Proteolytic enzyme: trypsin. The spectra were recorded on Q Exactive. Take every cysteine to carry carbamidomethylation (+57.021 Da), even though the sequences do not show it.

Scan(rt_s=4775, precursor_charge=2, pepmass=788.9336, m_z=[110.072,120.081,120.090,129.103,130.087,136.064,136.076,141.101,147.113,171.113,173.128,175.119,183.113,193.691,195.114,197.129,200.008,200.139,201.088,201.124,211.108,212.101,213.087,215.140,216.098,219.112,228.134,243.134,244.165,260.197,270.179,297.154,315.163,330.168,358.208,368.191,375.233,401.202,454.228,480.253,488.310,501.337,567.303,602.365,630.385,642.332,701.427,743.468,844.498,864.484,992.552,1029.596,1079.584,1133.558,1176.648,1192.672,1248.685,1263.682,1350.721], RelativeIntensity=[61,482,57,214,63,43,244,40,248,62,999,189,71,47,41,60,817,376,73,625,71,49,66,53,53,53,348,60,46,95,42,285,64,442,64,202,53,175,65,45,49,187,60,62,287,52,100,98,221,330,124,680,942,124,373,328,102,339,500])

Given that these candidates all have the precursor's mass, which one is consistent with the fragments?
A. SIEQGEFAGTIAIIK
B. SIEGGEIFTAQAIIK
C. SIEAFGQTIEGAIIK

C, i.e. SIEAFGQTIEGAIIK. Totals of matched b and y ions: 5 for A, 5 for B and 12 for C.

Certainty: high
Fragment ions: {"120.081": "imm F", "129.103": "y1-H2O", "130.087": "y1-NH3", "147.113": "y1", "173.128": "a2", "183.113": "b2-H2O", "197.129": "int TI-H2O", "201.088": "int EA", "201.124": "b2", "215.140": "int TI", "219.112": "int AF", "243.134": "int IE", "260.197": "y2", "330.168": "b3", "401.202": "b4", "501.337": "y5", "630.385": "y6", "743.468": "y7", "844.498": "y8", "1029.596": "y10", "1133.558": "b11", "1176.648": "y11"}